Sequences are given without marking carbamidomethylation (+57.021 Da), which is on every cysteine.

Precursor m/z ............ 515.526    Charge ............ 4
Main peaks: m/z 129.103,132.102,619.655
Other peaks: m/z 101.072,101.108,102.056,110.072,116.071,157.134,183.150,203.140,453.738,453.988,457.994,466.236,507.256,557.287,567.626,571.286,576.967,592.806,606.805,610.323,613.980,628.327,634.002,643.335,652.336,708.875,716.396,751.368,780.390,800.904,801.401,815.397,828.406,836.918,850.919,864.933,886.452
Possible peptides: {"KVGSKTDDRVVEREEQAI": "90%"}
Mods: none
Molecular formula: C85H147N27O32
Matched intensity: 25%
Precursor neutral mass: 2058.075 Da
Residues whose order the peaks leave open: K1-K5, T6-D7, D8-E15
Peak identities: 132.102 (y1 +I) | 203.140 (y2 +A) | 780.390 (y13++) | 716.396 (b7) | 576.967 (b15+++) | 619.655 (b16+++ +Q) | 643.335 (b17+++ +A) | 101.108 (a1) | 101.072 (immonium Q) | 102.056 (immonium E)

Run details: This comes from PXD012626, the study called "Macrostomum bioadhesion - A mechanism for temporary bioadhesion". The sample under study is from Macrostomum lignano. Sample details: strain: DV1; material: tail tissue; extract: deglycosylated. Peptides were generated by digestion with Lys-N. Fragmentation by HCD; spectra measured on Q Exactive.